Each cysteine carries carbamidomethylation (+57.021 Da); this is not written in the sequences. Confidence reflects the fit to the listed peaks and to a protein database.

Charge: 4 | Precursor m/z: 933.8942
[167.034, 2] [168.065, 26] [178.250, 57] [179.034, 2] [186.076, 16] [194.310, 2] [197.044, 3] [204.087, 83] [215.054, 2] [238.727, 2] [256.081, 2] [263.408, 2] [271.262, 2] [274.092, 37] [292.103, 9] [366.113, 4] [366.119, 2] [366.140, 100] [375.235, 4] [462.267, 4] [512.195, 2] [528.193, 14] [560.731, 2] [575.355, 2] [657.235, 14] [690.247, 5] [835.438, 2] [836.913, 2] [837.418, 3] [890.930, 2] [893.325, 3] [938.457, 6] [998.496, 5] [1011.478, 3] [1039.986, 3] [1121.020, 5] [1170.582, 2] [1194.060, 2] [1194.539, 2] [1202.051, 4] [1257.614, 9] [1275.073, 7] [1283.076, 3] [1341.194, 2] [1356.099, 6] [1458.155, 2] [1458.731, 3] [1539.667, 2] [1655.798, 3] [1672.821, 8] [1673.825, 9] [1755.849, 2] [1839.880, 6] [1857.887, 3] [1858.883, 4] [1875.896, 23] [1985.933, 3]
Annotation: 375.24 (y3); 462.27 (y4); 575.36 (y5); 835.44 (y7); 998.50 (y8); 1170.58 (y10); 1257.61 (y11); 1194.54 (b11-NH3); 168.07 (ox HexNAc-2H2O); 186.08 (ox HexNAc-H2O); 204.09 (ox HexNAc); 274.09 (ox NeuAc-H2O); 292.10 (ox NeuAc); 366.14 (ox HexHexNAc); 512.20 (ox HexHexNAcFuc); 528.19 (ox Hex2HexNAc); 657.24 (ox HexHexNAcNeuAc); 836.91 (Y0++); 938.46 (Y1++); 1011.48 (Y1+Fuc++); 1039.99 (Y2++); 1121.02 (Y3++); 1202.05 (Y4++); 1283.08 (Y5++); 1672.82 (Y0); 1875.90 (Y1); 837.42 (Y0++ 13C); 1673.83 (Y0 13C)
Peptide call: N[+2059.7349]TSISTAYMELSSLR
Match confidence: probable, 90%
Formula: C149H246N24O83S
Calculated monoisotopic mass: 3731.5487 Da
Bonds covered: 7 of 14
Organism: Homo sapiens
Neutral mass: 3731.548 Da
Residues the ladder does not order: N1-I4, T6-A7, M9-E10, S13-R15

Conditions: Sample: Homo sapiens. Proteolytic enzyme: trypsin. The instrument in this experiment was Orbitrap Fusion Lumos; ions were fragmented by HCD.